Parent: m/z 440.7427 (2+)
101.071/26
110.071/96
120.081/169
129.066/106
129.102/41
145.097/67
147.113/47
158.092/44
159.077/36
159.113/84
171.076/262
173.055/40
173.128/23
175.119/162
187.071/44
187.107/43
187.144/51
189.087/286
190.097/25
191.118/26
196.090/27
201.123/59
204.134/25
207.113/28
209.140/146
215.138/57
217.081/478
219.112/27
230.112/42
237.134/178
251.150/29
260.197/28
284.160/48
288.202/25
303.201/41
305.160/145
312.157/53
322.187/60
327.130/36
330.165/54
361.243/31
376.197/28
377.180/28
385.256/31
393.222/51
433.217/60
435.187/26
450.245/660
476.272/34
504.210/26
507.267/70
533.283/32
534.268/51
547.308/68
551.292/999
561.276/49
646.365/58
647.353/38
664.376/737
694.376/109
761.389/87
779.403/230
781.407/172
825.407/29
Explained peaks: 120.081 (immonium F); 129.102 (y1-H2O); 147.113 (y1); 159.113 (a2); 187.107 (b2); 260.197 (y2); 361.243 (y3); 476.272 (y4); 547.308 (y5); 694.376 (y6); 781.407 (y7)
Peptide candidates: {"VSFADTIK": "90%"}
Modifications: none
Bond coverage: 7 of 7
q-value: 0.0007
Measured neutral mass: 879.471 Da

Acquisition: Proteolysis was carried out with trypsin. The mass spectrometer was Orbitrap Fusion Lumos.